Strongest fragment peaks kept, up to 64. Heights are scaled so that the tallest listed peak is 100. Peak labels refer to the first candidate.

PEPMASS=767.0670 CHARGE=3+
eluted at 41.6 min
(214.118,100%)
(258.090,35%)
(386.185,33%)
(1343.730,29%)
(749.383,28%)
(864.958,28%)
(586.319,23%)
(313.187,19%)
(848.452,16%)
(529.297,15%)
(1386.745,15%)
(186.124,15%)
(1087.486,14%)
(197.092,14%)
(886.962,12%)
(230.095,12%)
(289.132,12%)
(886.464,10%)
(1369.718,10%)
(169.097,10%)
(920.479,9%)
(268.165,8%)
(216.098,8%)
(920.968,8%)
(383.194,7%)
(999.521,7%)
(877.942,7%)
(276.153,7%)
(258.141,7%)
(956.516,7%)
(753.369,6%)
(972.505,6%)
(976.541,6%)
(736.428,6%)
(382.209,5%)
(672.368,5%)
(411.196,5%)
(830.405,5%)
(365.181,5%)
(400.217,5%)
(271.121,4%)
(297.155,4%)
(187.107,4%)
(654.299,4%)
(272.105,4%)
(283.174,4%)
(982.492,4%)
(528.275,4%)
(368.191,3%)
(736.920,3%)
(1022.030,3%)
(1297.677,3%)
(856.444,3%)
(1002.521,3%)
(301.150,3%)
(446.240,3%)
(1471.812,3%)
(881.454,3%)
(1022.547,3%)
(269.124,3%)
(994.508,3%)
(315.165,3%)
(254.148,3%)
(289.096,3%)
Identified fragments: 301.150 a3, 672.368 y11++, 736.428 y12++, 848.452 b14++, 856.444 y14-NH3++, 864.958 y14++, 920.479 y15-H2O++, 920.968 y15-NH3++, 1343.730 y11, 1471.812 y12
Call: EQALEEQKLKEQQLAEQTR - 0.60
Observed mass: 2298.179 Da

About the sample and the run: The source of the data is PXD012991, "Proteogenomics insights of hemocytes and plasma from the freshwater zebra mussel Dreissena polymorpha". This sample is of Dreissena polymorpha origin. Digestion protease: trypsin. Mass spectrometer used: Q Exactive.